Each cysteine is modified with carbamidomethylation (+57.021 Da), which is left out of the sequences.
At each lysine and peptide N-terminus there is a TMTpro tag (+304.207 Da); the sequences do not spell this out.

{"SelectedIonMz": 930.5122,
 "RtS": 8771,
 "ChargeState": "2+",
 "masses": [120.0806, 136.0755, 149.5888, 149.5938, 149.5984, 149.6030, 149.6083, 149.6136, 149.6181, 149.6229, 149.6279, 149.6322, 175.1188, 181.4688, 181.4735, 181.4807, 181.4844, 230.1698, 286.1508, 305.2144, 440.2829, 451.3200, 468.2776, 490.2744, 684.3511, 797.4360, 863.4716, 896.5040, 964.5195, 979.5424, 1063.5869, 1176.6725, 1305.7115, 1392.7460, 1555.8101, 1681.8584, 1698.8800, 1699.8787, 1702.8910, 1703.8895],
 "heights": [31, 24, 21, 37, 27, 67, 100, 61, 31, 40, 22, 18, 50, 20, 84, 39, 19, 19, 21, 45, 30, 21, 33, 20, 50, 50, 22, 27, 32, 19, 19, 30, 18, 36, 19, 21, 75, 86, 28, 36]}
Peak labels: 175.1188 [y(1)] | 863.4716 [y(7)] | 964.5195 [y(8)] | 1063.5869 [y(9)] | 1176.6725 [y(10)] | 1305.7115 [y(11)] | 1392.7460 [y(12)] | 468.2776 [b(1)] | 684.3511 [b(3)] | 797.4360 [b(4)] | 896.5040 [b(5)] | 286.1508 [y(2)-NH3] | 979.5424 [b(6)-H2O] | 440.2829 [a(1)] | 120.0806 [immonium F] | 136.0755 [immonium Y] | 305.2144 [intact tag]
Top hit: YSELVTAFQTLQR, near certain, 99%
Monoisotopic mass: 1859.0114 Da | Error: -0.8 ppm | Share of listed intensity explained: 37% | Bond coverage: 7 of 12 | Organism: Mus musculus

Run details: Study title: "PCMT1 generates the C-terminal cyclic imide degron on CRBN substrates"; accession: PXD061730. Species listed for the study: Homo sapiens and Mus musculus. Urea lysis, reduction and alkylation, methanol-chloroform precipitation, Lys-C/trypsin digestion, TMTpro 16-plex labelling, high-pH reverse-phase fractionation into 20 pooled fractions, LC-MS/MS on an Orbitrap Eclipse. Sample conditions: run type: fraction series; material: hippocampus; tmt channels: wild type and Crbn knockout mice (4 each); fraction: 7. The digesting enzyme was trypsin. Instrument used: Orbitrap Eclipse. Fragmentation used: HCD.